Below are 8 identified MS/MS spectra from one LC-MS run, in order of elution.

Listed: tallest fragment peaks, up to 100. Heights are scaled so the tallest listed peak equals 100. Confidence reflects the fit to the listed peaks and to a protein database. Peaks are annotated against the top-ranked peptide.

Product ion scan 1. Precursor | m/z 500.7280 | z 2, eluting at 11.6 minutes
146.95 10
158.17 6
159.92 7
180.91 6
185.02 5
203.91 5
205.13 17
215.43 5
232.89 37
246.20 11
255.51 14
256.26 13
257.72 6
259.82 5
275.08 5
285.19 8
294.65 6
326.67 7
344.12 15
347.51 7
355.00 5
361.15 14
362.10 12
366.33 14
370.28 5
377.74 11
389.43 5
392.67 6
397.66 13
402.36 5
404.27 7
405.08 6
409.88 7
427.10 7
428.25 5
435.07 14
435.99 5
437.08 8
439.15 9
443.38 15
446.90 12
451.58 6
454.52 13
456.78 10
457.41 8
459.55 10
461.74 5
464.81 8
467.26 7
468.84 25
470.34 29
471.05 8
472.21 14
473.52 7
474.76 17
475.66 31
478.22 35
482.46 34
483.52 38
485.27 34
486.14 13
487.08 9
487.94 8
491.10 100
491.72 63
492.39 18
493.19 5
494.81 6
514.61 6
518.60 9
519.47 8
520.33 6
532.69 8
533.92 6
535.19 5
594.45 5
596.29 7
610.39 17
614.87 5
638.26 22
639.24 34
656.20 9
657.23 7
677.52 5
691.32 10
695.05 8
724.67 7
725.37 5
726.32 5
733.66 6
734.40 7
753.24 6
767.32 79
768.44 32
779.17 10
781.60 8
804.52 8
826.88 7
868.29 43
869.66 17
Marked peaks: [(146.95, "y1 +K"), (275.08, "y2 +Q"), (404.27, "y3 +E"), (638.26, "y5 +YA"), (767.32, "y6 +E"), (868.29, "y7 +T"), (232.89, "b2 +MT"), (596.29, "b5 +EYA"), (344.12, "b3-18"), (205.13, "a2"), (491.10, "precursor-18^2+"), (768.44, "y6 iso1")]
Best match: MTEYAEQK via the M+1 peak (0.99)
Elemental formula: C42H66N10O16S
Monoisotopic mass: 998.4379 Da
Intensity explained: 28%
Cleavages seen: 6 of 7
Observed mass: 999.441 Da (M+1 peak)

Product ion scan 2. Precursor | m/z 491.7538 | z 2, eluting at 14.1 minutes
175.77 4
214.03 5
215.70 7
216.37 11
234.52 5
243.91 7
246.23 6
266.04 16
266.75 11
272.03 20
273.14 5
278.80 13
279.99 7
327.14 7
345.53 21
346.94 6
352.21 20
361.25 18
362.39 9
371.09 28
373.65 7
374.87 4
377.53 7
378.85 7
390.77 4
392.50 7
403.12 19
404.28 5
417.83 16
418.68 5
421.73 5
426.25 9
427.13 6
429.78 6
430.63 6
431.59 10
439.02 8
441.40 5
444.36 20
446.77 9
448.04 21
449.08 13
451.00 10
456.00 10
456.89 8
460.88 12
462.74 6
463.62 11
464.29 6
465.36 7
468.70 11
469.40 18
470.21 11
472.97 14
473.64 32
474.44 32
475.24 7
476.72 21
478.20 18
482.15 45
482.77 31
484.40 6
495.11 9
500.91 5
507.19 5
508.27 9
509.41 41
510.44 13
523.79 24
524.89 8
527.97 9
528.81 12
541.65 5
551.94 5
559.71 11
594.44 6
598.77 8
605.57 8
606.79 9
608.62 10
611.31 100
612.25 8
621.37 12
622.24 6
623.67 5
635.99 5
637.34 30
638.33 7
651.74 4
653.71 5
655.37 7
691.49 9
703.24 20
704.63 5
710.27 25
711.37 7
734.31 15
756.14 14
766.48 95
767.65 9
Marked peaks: [(361.25, "y3 +GRE"), (637.34, "y5 +YL"), (766.48, "y6 +E"), (448.04, "y7^2+ +K"), (216.37, "b2 +SK"), (508.27, "b4 +EY"), (621.37, "b5 +L"), (482.15, "precursor-18^2+"), (622.24, "b5 iso1"), (638.33, "y5 iso1"), (767.65, "y6 iso1")]
Best match: SKEYLGRE via the M+1 peak (0.99)
Elemental formula: C42H68N12O15
Monoisotopic mass: 980.4927 Da
Intensity explained: 20%
Cleavages seen: 5 of 7
Observed mass: 981.493 Da (M+1 peak)

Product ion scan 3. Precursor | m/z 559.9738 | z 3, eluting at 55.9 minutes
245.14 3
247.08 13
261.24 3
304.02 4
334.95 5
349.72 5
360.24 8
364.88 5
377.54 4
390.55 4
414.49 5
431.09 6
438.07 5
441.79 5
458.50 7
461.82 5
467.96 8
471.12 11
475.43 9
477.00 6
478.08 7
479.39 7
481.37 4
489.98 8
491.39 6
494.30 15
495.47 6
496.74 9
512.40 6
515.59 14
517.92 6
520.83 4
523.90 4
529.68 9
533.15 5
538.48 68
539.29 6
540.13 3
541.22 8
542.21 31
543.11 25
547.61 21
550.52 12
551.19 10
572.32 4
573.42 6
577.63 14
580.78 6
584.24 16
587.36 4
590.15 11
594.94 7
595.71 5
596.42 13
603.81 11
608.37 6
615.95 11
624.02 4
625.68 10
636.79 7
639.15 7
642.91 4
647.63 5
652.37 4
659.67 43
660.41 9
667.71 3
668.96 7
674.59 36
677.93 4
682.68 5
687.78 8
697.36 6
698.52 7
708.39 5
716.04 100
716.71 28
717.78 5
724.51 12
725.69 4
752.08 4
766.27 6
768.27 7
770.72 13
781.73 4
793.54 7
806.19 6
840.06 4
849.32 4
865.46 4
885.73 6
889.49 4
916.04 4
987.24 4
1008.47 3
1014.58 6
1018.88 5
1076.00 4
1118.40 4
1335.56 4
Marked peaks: [(471.12, "y5"), (584.24, "y6 +I"), (349.72, "y7^2+ +N"), (1118.40, "y10 +KEY"), (659.67, "y12^2+ +AQ"), (716.04, "y13^2+ +L"), (247.08, "b2 +M(+15.99)V"), (360.24, "b3 +L"), (489.98, "b8^2+"), (547.61, "b9^2+ +N"), (603.81, "b10^2+ +I"), (716.71, "b13^2+ +AGP"), (541.22, "b5-18"), (542.21, "b5-17"), (538.48, "b9-18^2+"), (551.19, "y10-17^2+ or y10-18^2+")]
Best match: M(+15.99)VLAQKEYNIAGPVK via the M+1 peak (0.99)
Elemental formula: C75H125N19O22S
Monoisotopic mass: 1675.8967 Da
Intensity explained: 40%
Cleavages seen: 7 of 14
Observed mass: 1676.900 Da (M+1 peak)

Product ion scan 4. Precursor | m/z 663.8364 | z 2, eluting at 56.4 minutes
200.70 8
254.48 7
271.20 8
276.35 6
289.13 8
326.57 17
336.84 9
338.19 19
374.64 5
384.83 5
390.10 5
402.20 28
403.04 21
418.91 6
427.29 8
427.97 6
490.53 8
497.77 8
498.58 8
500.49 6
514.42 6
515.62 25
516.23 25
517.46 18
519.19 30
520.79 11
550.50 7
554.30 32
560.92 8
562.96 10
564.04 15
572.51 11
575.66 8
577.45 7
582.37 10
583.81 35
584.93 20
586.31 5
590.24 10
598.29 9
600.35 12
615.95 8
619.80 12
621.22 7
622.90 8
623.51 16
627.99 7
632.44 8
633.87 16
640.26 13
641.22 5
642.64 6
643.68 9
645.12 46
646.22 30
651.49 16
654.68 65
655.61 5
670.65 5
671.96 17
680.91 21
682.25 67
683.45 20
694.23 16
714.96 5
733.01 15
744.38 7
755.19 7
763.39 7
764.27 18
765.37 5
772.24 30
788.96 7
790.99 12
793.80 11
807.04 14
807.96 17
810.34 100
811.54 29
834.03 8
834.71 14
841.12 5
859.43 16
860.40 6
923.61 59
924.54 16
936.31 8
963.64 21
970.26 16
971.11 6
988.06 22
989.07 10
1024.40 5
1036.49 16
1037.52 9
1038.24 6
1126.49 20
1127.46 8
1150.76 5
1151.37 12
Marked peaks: [(338.19, "y2 +YR"), (554.30, "y4 +SE"), (682.25, "y5 +Q"), (810.34, "y6 +Q"), (923.61, "y7 +I"), (1036.49, "y8 +L"), (627.99, "y10^2+ +SM"), (516.23, "b5"), (772.24, "b7 +QQ"), (859.43, "b8 +S"), (1151.37, "b10 +EY"), (755.19, "b7-17"), (744.38, "a7"), (654.68, "precursor-18^2+"), (683.45, "y5 iso1"), (811.54, "y6 iso1"), (860.40, "b8 iso1"), (924.54, "y7 iso1"), (1037.52, "y8 iso1")]
Best match: ASMLIQQSEYR via the M+1 peak (0.99)
Elemental formula: C56H92N16O19S
Monoisotopic mass: 1324.6445 Da
Intensity explained: 36%
Cleavages seen: 9 of 10
Observed mass: 1325.658 Da (M+1 peak)

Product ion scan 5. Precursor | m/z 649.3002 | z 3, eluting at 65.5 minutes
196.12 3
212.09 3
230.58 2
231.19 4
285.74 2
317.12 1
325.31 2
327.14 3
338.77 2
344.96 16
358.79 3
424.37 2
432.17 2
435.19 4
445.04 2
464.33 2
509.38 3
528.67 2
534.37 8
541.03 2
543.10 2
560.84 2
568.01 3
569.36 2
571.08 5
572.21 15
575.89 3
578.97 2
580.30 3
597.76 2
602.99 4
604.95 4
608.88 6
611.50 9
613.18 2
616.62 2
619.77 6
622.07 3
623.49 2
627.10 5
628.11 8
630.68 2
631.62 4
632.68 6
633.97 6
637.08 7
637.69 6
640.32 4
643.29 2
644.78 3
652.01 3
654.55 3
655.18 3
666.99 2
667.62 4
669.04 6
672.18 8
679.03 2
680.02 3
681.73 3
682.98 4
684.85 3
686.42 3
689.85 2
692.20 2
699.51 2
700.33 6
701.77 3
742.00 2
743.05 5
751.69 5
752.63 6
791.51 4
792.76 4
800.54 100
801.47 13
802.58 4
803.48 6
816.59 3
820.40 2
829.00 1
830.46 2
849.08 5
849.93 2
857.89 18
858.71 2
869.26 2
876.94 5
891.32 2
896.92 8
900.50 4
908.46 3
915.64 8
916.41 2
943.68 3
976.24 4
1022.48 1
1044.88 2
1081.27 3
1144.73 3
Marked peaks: [(800.54, "y14^2+"), (534.37, "y14^3+"), (857.89, "y15^2+ +D"), (572.21, "y15^3+"), (344.96, "b4"), (543.10, "b6 +PT"), (803.48, "b8 +FI"), (672.18, "b7-18")]
Best match: GGDDPTFINTGDLNQDHK via the M+2 peak (0.99)
Elemental formula: C81H122N24O32
Monoisotopic mass: 1942.8657 Da
Intensity explained: 35%
Cleavages seen: 4 of 17
Observed mass: 1944.879 Da (M+2 peak)

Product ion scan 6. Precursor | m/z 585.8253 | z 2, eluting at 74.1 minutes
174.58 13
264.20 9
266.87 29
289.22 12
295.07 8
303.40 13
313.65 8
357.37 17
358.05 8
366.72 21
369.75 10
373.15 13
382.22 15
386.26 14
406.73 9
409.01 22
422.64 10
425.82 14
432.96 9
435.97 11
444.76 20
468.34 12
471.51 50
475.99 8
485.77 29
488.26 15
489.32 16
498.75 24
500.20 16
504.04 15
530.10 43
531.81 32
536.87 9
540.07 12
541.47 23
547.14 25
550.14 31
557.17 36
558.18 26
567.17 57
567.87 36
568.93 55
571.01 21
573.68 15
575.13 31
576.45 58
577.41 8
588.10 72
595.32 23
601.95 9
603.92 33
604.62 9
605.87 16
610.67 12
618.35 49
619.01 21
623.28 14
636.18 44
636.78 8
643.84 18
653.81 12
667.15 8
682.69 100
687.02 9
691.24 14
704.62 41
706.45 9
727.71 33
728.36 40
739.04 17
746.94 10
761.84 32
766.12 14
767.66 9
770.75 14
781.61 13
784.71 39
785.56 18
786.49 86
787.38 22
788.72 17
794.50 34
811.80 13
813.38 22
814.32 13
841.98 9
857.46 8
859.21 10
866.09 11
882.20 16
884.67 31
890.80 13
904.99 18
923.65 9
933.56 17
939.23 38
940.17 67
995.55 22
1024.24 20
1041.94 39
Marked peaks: [(595.32, "y5"), (682.69, "y6 +S"), (813.38, "y7 +M"), (884.67, "y8 +A"), (357.37, "b4"), (488.26, "b5 +M"), (575.13, "b6 +S"), (995.55, "b10"), (576.45, "precursor-18^2+"), (814.32, "y7 iso1")]
Best match: VGEAMSPPLLR via the M+1 peak (0.90)
Elemental formula: C51H88N14O15S
Monoisotopic mass: 1168.6274 Da
Intensity explained: 15%
Cleavages seen: 5 of 10
Observed mass: 1169.636 Da (M+1 peak)

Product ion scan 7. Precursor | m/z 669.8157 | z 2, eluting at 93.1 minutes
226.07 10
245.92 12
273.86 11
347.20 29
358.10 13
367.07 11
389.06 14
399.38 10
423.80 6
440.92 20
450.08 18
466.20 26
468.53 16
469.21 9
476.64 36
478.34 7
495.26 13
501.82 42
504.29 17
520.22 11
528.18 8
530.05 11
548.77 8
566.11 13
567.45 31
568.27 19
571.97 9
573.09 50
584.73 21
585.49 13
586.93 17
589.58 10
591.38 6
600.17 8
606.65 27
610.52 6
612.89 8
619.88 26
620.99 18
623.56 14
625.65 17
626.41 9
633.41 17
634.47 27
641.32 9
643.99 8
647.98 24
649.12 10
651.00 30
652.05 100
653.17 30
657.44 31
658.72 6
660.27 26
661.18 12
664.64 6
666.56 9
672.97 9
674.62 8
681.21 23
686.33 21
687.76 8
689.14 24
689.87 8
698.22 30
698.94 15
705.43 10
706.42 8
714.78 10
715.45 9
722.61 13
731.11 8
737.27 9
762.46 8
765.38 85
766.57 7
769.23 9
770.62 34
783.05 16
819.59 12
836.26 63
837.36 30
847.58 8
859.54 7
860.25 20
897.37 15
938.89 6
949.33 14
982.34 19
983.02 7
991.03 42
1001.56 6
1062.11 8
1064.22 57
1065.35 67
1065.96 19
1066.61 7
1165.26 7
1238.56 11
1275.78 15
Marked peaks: [(347.20, "y3 +AEK"), (591.38, "y5 +LM"), (765.38, "y6 +C(+71.04)"), (836.26, "y7 +A"), (949.33, "y8 +L"), (1064.22, "y9 +D"), (1238.56, "y10 +C(+71.04)"), (619.88, "y10^2+"), (273.86, "b2 +VC(+71.04)"), (389.06, "b3 +D"), (501.82, "b4 +L"), (573.09, "b5 +A"), (860.25, "b7 +C(+71.04)L"), (1062.11, "b9 +MA"), (245.92, "a2"), (660.27, "precursor-18^2+"), (766.57, "y6 iso1"), (837.36, "y7 iso1")]
Best match: VC(+71.04)DLAC(+71.04)LMAEK via the M+1 peak (0.99)
Elemental formula: C55H96N14O18S3
Monoisotopic mass: 1336.6189 Da
Intensity explained: 28%
Cleavages seen: 9 of 10
Observed mass: 1337.617 Da (M+1 peak)

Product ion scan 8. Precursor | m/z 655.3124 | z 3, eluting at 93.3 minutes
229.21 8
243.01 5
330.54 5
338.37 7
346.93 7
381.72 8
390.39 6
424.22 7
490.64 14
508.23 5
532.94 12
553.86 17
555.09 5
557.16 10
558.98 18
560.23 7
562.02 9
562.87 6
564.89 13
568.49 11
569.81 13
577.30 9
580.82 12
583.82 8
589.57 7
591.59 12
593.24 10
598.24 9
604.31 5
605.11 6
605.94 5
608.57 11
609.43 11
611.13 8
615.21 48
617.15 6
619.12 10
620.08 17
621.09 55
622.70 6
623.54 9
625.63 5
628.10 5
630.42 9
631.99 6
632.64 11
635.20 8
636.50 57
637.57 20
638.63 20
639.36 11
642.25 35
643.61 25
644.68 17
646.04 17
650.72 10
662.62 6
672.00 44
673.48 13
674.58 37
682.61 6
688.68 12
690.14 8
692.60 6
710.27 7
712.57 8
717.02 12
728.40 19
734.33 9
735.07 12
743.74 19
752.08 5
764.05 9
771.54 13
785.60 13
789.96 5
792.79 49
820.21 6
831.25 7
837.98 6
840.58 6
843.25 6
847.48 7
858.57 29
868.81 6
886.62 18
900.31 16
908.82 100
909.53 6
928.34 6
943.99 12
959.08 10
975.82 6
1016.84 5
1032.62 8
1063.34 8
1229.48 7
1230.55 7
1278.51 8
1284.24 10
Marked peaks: [(621.09, "y5"), (734.33, "y6 +L"), (847.48, "y7 +L"), (843.25, "b7"), (558.98, "b10^2+ +SGE"), (1229.48, "b11 +L"), (615.21, "b11^2+"), (672.00, "b12^2+ +L"), (792.79, "b14^2+ +NQ"), (858.57, "b15^2+ +M"), (604.31, "y5-17"), (908.82, "b16^2+ or y16^2+"), (1230.55, "b11 iso1")]
Best match: FDQHESVSGELLNQMTK via the M+1 peak (0.98)
Elemental formula: C83H131N23O30S
Monoisotopic mass: 1961.9153 Da
Intensity explained: 29%
Cleavages seen: 6 of 16
Observed mass: 1962.915 Da (M+1 peak)

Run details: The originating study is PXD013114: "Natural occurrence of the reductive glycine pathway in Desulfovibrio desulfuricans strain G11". The sample was sourced from Desulfovibrio falkowii. Sample details: strain: G11 (DSM 7057); material: cells; medium: heterotrophic (acetate/H2/CO2/sulphate); time: late exponential phase. Peptides were generated by digestion with trypsin. Which instrument and fragmentation? LTQ Orbitrap and CID. Fragment m/z values are accurate only to about 0.5.